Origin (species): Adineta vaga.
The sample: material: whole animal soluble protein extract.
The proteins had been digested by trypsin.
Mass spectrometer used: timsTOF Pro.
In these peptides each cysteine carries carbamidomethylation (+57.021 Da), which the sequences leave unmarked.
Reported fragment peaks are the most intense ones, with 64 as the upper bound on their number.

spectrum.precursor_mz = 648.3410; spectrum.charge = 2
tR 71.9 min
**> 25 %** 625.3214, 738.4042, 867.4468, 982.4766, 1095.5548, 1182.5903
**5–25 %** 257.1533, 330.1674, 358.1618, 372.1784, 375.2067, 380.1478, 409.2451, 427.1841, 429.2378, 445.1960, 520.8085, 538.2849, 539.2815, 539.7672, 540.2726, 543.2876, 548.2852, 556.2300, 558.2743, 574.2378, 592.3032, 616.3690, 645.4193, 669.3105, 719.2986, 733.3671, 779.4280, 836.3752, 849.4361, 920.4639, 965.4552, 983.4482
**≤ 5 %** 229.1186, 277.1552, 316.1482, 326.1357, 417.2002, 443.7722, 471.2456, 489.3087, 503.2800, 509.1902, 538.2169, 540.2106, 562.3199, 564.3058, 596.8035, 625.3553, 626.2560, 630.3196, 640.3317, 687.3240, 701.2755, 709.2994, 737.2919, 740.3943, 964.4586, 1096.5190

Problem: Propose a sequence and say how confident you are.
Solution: LTVDELSEYVK (confident, 99%)

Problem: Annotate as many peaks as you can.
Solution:
TVD internal 316.1482
ELS internal 330.1674
DEL internal 358.1618
SEY internal 380.1478
y3 409.2451
b4 429.2378
TVDE internal 445.1960
y4 538.2849
b5-H2O 540.2726
b5 558.2743
y5 625.3214
y6 738.4042
b7-H2O 740.3943
y7-H2O 849.4361
y7 867.4468
y8-H2O 964.4586
y8-NH3 965.4552
y8 982.4766
y10 1182.5903

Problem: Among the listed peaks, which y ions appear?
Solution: y3, y4, y5, y6, y7, y8 and y10.

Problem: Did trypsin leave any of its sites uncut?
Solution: No site was missed.

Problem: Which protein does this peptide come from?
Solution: long-chain-fatty-acid--CoA ligase (OKA104_LOCUS19804, A0A819D4Z0, Adineta steineri), residues 1463 to 1473 (shared; other genes: 7).

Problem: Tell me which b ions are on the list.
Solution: b4 and b5.